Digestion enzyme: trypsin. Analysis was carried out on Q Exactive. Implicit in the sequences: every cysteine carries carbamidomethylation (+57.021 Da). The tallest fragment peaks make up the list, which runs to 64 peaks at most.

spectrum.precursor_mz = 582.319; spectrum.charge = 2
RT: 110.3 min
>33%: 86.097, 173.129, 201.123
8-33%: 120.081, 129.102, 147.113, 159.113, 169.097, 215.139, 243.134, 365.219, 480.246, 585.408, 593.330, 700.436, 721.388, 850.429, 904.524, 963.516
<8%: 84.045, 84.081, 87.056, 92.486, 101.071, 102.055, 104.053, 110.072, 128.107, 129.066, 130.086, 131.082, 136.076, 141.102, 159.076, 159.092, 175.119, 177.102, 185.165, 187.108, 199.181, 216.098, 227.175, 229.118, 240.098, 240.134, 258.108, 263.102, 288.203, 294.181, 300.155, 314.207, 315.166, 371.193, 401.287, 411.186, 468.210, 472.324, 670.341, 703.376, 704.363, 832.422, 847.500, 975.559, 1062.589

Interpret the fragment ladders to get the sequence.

The precursor at m/z 582.319, charge 2+, has a neutral mass of 1162.623 Da.

y series from the C-terminal end, starting value H2O + H+ (19.018):
y1 147.113: +128.095 = K
y2 294.181: +147.068 = F
y3 365.219: +71.038 = A
y4 480.246: +115.027 = D
y5 593.330: +113.084 = L/I
y6 721.388: +128.058 = Q
y7 850.429: +129.041 = E
y8 963.516: +113.087 = L/I
Interval from the last y ion to the full peptide (MH+): 200.11 = a mass that would fit L/I + S, or T + V

b ions read from the N-terminal end; the starting point is a proton (1.007):
b2 201.123: +200.116 = a mass that would fit L/I + S, or T + V
b3 314.207: +113.084 = L/I

That gives [gap 200.116]LEQLDAFK; these steps do not settle the rest. Each L may be isoleucine.

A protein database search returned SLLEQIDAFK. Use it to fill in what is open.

200.116 = SL (calculated 200.116)
Whole peptide: calculated 1162.623 Da, measured 1162.623.

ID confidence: secure
Assigned peaks: {"Imm-E-H2O": 84.045, "Imm-K-NH3": 84.081, "Imm-L/I": 86.097, "Imm-Q": 101.071, "Imm-E": 102.055, "Imm-F": 120.081, "y1-H2O+": 129.102, "y1-NH3+": 130.086, "y1+": 147.113, "a2+": 173.129, "internal LL-CO": 199.181, "b2+": 201.123, "internal LE-CO": 215.139, "internal LL": 227.175, "internal ID": 229.118, "internal EQ-H2O": 240.098, "internal LE": 243.134, "internal EQ": 258.108, "y2+": 294.181, "internal IDA": 300.155, "b3+": 314.207, "y3+": 365.219, "internal LEQ": 371.193, "y4+": 480.246, "y5+": 593.330, "y6-H2O+": 703.376, "y6-NH3+": 704.363, "y6+": 721.388, "y7-H2O+": 832.422, "y7+": 850.429, "y8+": 963.516}